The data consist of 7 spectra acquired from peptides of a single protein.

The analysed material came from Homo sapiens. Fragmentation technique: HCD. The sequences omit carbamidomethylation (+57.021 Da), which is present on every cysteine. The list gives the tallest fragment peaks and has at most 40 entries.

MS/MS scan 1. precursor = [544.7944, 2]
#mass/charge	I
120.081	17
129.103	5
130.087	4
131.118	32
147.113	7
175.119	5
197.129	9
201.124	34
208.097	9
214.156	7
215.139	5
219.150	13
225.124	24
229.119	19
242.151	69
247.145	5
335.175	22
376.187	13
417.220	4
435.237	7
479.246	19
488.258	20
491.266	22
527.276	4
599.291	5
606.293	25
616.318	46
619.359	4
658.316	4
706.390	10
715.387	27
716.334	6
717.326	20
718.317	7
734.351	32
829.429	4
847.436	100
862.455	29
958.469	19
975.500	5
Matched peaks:
147.11,y1 +K
335.18,y3 +GM
491.27,y5 +GV
606.29,y6 +D
734.35,y7 +Q
847.44,y8 +I
975.50,y9 +Q
242.15,b2 +LQ
129.10,y1-H2O
130.09,y1-NH3
417.22,y4-NH3
717.33,y7-NH3
829.43,y8-H2O
958.47,y9-NH3
479.25,y9-H2O 2+
225.12,b2-NH3
214.16,a2
Likeliest peptide: LQIQDGVGMK, probability 0.99

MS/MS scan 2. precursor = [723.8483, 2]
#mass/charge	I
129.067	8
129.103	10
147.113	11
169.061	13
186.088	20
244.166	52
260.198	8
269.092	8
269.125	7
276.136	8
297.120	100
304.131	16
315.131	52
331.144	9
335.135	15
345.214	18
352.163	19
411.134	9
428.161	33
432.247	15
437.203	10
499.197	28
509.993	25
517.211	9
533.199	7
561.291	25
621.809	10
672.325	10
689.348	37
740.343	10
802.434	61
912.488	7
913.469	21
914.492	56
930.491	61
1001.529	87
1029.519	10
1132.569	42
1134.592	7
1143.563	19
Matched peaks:
147.11,y1 +K
244.17,y2 +P
345.21,y3 +T
432.25,y4 +S
561.29,y5 +E
689.35,y6 +Q
802.43,y7 +L
930.49,y8 +Q
1001.53,y9 +A
1132.57,y10 +M
315.13,b3 +EGQ
517.21,b5 +MA
129.10,y1-H2O
672.33,y6-NH3
912.49,y8-H2O
913.47,y8-NH3
621.81,y11-H2O 2+
169.06,b2-H2O
297.12,b3-H2O
428.16,b4-H2O
499.20,b5-H2O
740.34,b7-H2O
186.09,internal GQ
331.14,internal QMA
Likeliest peptide: EGQMAQLQESTPK, probability 0.99

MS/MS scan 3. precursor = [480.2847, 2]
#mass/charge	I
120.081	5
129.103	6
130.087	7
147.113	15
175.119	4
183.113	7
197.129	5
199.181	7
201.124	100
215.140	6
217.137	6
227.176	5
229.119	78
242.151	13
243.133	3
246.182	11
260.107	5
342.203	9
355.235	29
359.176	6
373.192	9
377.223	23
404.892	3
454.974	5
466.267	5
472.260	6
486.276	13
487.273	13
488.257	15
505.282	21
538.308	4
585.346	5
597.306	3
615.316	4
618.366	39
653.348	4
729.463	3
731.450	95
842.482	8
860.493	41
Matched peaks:
147.11,y1 +K
246.18,y2 +V
377.22,y3 +M
505.28,y4 +Q
618.37,y5 +L
731.45,y6 +L
860.49,y7 +E
229.12,b2 +VE
342.20,b3 +L
129.10,y1-H2O
130.09,y1-NH3
487.27,y4-H2O
488.26,y4-NH3
842.48,y7-H2O
201.12,a2
199.18,internal LL-CO
215.14,internal EL-CO
227.18,internal LL
242.15,internal LQ
243.13,internal EL
260.11,internal QM
355.24,internal LLQ
359.18,internal QMV
373.19,internal LQM
472.26,internal LQMV
486.28,internal LLQM
Likeliest peptide: VELLQMVK, probability 0.99

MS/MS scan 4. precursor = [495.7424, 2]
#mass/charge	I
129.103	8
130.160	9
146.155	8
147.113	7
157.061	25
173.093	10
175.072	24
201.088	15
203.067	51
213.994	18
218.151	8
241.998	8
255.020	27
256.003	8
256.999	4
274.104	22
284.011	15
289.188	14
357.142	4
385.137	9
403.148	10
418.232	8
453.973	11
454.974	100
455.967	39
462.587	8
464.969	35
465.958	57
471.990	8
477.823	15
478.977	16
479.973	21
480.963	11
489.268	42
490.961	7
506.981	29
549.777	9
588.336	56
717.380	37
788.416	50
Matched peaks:
147.11,y1 +K
218.15,y2 +A
289.19,y3 +A
418.23,y4 +E
489.27,y5 +A
588.34,y6 +V
717.38,y7 +E
788.42,y8 +A
203.07,b2 +SD
274.10,b3 +A
403.15,b4 +E
129.10,y1-H2O
385.14,b4-H2O
175.07,a2
Likeliest peptide: SDAEVAEAAK, probability 0.99

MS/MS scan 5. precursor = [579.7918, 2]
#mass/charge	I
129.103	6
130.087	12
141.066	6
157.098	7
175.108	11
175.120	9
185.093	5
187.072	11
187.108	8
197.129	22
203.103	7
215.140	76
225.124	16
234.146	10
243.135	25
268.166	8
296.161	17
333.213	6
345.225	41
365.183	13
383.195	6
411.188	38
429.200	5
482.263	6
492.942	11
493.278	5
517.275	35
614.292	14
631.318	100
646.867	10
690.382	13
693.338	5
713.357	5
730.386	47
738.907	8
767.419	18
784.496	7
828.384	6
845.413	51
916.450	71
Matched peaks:
175.12,y1 +R
345.23,y3 +GL
517.28,y5 +GD
631.32,y6 +N
730.39,y7 +V
845.41,y8 +D
916.45,y9 +A
243.14,b2 +EL
429.20,b4 +AD
614.29,y6-NH3
713.36,y7-NH3
828.38,y8-NH3
225.12,b2-H2O
296.16,b3-H2O
411.19,b4-H2O
215.14,a2
187.07,internal AD
Likeliest peptide: ELADVNGDGLR, probability 0.99

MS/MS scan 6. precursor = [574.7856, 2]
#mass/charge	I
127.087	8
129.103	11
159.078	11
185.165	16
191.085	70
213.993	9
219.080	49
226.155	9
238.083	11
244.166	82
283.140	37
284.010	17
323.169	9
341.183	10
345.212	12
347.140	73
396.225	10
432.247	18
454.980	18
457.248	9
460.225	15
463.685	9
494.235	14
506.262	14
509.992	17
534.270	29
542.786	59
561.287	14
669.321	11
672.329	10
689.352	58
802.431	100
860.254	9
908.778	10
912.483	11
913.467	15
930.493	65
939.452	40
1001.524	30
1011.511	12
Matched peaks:
244.17,y2 +PK
345.21,y3 +T
432.25,y4 +S
561.29,y5 +E
689.35,y6 +Q
802.43,y7 +L
930.49,y8 +Q
1001.52,y9 +A
219.08,b2 +M[Oxidation]A
347.14,b3 +Q
460.23,b4 +L
129.10,y1-H2O
226.16,y2-H2O
672.33,y6-NH3
912.48,y8-H2O
913.47,y8-NH3
283.14,b3-CH4SO
396.23,b4-CH4SO
191.09,a2
542.79,parent-CH4SO 2+
Likeliest peptide: M[Oxidation]AQLQESTPK, probability 0.99

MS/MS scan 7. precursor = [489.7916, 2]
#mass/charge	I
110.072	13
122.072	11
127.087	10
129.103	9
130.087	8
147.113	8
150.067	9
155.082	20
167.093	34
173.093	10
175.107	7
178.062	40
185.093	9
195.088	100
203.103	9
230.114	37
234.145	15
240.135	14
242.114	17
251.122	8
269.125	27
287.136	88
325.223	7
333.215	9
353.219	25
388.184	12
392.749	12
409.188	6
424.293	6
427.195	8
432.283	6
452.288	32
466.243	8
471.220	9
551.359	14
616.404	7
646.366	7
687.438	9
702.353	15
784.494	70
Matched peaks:
147.11,y1 +K
234.15,y2 +S
333.22,y3 +V
432.28,y4 +V
616.40,y6 +AL
687.44,y7 +A
784.49,y8 +P
392.75,y8 2+
195.09,b2 +GH
646.37,b7
129.10,y1-H2O
130.09,y1-NH3
167.09,a2
240.14,internal PAA
353.22,internal PAAL
452.29,internal PAALV
551.36,internal PAALVV
110.07,imm(H)
Likeliest peptide: GHPAALVVSK, probability 0.99

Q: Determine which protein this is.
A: Protein FAM234B (FAM234B, A2RU67).

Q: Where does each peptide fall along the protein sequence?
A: SDAEVAEAAK (62-71), ELADVNGDGLR (152-162), VELLQMVK (384-391), LQIQDGVGMK (446-455), GHPAALVVSK (570-579), EGQMAQLQESTPK (588-600), MAQLQESTPK (591-600).

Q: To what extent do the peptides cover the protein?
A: 62 of 622 residues covered (10%).